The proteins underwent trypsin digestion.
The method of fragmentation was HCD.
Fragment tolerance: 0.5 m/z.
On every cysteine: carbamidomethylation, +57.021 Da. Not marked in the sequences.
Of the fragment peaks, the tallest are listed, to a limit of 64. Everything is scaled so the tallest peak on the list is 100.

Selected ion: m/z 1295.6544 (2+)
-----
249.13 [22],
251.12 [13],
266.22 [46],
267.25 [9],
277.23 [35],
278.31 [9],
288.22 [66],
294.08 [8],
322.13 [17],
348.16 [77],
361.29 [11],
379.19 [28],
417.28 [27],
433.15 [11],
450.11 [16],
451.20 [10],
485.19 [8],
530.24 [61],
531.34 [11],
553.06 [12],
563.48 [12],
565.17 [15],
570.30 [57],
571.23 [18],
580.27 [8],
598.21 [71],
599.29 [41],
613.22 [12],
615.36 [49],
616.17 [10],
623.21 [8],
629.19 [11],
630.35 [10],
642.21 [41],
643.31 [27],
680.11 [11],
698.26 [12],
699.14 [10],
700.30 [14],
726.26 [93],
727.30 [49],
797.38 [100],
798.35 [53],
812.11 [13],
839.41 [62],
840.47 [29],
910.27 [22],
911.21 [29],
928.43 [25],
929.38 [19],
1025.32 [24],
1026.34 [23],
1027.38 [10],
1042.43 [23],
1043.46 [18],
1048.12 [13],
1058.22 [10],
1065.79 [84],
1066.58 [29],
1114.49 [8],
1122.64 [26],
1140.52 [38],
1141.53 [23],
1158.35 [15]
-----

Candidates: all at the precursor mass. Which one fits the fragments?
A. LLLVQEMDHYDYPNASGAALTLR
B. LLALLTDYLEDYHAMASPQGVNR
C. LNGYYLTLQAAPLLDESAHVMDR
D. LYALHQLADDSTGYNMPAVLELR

Choice D (LYALHQLADDSTGYNMPAVLELR). b and y ions matched to peaks: 1 for A, 0 for B, 3 for C and 17 for D.

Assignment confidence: confident
Marked peaks: y2 = 288.22, y3 = 417.28, y4 = 530.24, y5 = 629.19, y6 = 700.30, y7 = 797.38, y8 = 928.43, y9 = 1042.43, y19(2+) = 1065.79, b2 = 277.23, b3 = 348.16, b5 = 598.21, b6 = 726.26, b7 = 839.41, b10 = 1140.52, b5-H2O = 580.27, a2 = 249.13, a4 = 433.15, a5 = 570.30, a6 = 698.26, y4 iso1 = 531.34, b6 iso1 = 727.30, y7 iso1 = 798.35, b7 iso1 = 840.47, y9 iso1 = 1043.46, b10 iso1 = 1141.53